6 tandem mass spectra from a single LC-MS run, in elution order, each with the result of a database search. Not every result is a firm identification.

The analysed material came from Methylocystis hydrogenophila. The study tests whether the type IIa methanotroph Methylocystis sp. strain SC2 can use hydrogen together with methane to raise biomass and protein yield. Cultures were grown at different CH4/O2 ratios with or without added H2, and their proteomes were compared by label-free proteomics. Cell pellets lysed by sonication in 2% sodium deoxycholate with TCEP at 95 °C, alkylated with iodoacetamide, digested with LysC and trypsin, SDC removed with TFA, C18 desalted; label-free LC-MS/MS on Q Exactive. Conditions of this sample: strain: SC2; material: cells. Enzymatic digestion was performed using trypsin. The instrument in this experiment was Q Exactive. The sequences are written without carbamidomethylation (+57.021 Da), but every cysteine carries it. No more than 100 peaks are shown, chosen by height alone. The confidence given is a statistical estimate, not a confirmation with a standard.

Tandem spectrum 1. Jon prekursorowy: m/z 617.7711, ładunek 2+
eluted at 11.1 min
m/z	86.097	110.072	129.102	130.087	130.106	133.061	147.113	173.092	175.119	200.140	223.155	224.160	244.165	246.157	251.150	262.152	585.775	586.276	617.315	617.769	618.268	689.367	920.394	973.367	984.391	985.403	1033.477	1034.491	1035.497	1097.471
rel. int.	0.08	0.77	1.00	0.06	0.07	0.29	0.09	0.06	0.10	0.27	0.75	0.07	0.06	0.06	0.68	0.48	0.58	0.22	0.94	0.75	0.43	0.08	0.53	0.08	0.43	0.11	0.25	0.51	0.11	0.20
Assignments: -
ID: none found

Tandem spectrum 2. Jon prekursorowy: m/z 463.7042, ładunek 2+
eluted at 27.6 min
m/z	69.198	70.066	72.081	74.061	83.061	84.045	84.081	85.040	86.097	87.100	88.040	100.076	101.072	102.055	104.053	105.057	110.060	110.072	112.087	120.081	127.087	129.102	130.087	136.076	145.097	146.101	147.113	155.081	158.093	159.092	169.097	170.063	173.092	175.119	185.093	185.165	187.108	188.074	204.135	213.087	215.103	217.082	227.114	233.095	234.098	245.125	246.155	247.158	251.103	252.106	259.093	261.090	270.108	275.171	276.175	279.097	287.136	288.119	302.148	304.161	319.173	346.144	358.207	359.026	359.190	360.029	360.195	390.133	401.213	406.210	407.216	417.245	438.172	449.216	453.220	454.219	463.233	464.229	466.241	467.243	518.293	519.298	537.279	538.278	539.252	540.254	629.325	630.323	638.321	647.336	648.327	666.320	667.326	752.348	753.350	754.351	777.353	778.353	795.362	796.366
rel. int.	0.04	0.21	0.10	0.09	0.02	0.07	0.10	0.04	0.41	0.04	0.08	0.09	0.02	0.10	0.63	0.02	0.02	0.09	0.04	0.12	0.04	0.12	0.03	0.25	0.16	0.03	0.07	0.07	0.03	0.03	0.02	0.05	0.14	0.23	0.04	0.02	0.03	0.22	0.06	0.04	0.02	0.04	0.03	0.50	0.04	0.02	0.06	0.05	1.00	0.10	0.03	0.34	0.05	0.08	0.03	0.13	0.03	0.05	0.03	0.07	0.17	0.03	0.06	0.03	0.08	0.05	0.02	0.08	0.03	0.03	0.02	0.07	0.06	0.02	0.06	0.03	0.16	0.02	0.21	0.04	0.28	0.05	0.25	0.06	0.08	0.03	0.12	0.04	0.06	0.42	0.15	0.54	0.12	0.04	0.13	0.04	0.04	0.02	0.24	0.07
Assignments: -
ID: not identified

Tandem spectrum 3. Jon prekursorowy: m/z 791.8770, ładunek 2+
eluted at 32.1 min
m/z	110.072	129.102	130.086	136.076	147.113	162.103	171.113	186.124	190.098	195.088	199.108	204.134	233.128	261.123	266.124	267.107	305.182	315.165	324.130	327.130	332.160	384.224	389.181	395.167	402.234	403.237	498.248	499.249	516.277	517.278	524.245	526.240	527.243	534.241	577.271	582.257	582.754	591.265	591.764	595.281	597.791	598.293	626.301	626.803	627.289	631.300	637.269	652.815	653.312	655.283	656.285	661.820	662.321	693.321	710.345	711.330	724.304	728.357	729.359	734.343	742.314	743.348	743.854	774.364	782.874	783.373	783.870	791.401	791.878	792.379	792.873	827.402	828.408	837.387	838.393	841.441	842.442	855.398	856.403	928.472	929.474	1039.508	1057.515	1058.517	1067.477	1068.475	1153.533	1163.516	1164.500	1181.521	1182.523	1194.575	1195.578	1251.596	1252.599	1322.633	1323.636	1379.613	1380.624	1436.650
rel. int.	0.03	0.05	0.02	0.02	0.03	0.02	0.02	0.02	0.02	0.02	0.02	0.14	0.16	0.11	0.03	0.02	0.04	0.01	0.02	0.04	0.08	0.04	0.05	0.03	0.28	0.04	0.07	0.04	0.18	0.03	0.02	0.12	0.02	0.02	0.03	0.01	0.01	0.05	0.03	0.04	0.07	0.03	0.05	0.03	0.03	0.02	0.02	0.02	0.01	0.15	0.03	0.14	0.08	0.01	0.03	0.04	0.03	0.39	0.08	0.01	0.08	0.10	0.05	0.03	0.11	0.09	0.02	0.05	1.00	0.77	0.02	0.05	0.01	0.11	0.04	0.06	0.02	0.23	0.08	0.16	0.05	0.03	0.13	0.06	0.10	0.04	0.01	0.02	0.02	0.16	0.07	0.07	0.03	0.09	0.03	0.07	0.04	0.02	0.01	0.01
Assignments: -
ID: none found

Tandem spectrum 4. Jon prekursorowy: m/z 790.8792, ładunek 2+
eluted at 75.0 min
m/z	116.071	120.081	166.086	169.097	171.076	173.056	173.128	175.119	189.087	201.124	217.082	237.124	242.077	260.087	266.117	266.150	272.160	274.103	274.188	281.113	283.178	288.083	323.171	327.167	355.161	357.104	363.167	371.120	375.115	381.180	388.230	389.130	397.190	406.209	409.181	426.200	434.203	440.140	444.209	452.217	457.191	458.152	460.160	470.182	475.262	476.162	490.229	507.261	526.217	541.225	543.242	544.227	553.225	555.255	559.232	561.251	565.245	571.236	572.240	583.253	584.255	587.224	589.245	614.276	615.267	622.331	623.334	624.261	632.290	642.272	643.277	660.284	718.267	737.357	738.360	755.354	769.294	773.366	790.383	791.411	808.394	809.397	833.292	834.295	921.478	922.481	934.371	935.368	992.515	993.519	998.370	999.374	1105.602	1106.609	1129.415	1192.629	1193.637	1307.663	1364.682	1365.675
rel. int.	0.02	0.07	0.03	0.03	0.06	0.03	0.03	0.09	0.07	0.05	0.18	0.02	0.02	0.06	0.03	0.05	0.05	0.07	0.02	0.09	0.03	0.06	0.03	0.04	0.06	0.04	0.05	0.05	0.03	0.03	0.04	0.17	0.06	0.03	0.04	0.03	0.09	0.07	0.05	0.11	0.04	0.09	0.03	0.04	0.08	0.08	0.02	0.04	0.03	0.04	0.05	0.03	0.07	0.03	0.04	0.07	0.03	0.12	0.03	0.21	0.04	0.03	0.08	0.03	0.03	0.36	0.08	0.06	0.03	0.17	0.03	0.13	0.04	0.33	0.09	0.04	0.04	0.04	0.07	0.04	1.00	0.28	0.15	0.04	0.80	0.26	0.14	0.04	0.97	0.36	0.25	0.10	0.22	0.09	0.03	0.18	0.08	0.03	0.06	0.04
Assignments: -
ID: none found

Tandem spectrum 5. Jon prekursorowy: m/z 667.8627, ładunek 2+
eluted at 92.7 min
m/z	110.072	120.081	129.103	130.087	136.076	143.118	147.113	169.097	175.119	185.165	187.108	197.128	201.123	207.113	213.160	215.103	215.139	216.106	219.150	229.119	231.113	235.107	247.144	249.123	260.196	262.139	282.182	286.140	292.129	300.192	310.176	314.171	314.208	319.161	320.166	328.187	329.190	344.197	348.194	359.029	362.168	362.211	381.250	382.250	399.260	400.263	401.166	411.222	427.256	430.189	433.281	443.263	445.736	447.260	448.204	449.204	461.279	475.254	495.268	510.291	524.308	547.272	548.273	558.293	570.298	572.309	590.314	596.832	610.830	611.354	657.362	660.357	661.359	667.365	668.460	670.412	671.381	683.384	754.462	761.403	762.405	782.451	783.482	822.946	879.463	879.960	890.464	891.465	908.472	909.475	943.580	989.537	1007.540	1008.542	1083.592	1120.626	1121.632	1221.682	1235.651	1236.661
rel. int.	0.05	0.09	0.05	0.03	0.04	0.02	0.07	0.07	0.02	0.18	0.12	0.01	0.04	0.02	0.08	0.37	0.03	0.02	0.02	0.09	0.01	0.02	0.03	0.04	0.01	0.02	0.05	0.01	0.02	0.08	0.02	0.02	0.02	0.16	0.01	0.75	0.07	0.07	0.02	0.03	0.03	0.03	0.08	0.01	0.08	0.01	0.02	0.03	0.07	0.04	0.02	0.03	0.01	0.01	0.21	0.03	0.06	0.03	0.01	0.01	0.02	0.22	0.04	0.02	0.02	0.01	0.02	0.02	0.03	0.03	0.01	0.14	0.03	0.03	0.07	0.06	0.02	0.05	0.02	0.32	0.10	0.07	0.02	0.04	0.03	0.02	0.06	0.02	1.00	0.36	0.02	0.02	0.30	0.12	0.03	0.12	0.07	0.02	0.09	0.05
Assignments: -
ID: no reliable match

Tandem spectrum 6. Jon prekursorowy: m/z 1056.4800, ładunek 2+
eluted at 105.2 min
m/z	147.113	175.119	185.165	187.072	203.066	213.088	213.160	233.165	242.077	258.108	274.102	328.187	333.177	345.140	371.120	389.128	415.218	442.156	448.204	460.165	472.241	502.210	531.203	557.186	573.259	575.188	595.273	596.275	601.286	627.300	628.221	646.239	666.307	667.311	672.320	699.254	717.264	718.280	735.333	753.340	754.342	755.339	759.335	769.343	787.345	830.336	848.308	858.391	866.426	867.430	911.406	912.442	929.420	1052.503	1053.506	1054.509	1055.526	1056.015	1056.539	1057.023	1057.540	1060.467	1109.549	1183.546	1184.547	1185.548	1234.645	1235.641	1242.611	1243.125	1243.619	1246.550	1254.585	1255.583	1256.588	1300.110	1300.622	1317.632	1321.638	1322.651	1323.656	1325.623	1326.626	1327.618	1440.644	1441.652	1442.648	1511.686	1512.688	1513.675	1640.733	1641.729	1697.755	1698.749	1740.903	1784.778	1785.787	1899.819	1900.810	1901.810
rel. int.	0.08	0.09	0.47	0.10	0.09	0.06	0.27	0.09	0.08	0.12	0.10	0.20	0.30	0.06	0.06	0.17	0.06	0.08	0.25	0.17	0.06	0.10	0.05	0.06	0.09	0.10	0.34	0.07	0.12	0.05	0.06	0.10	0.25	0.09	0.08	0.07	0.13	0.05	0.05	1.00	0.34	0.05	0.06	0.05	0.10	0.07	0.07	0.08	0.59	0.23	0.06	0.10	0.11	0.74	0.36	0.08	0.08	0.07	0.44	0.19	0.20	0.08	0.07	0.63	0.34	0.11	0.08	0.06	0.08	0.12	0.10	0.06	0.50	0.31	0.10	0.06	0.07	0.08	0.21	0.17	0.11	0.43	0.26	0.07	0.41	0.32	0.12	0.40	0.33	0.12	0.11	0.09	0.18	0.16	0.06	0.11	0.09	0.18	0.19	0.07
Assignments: -
ID: no reliable match